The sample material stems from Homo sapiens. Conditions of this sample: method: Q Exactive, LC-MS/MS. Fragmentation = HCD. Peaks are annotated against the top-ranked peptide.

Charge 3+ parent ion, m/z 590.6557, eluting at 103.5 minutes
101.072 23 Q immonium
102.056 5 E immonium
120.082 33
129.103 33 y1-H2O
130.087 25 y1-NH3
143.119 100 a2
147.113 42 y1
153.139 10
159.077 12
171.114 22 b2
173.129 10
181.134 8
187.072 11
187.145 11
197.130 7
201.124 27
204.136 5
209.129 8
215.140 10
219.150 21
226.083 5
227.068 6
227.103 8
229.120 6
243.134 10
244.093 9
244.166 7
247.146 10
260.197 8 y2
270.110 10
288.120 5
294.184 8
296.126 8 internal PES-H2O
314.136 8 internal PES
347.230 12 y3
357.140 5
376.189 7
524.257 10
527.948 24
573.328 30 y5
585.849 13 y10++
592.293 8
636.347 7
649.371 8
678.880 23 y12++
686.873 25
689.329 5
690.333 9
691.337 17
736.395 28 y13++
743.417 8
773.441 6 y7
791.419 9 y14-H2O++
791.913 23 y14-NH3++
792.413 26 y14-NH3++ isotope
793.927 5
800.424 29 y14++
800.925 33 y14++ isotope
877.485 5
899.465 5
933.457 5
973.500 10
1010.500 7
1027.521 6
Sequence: GIQDGEQRISLPESLK
Confidence: 0.99
Chemical formula: C75H128N22O27
Calculated mass: 1768.9319 Da
Bond coverage: 9 of 15
From protein: Complement C3 (C3, P01024)
Location: 274-289
Taxon: Homo sapiens
Neutral mass: 1768.945 Da
Order not shown by the fragments: G1-I2, G5-E6, Q7-I9, S10-L11, P12-E13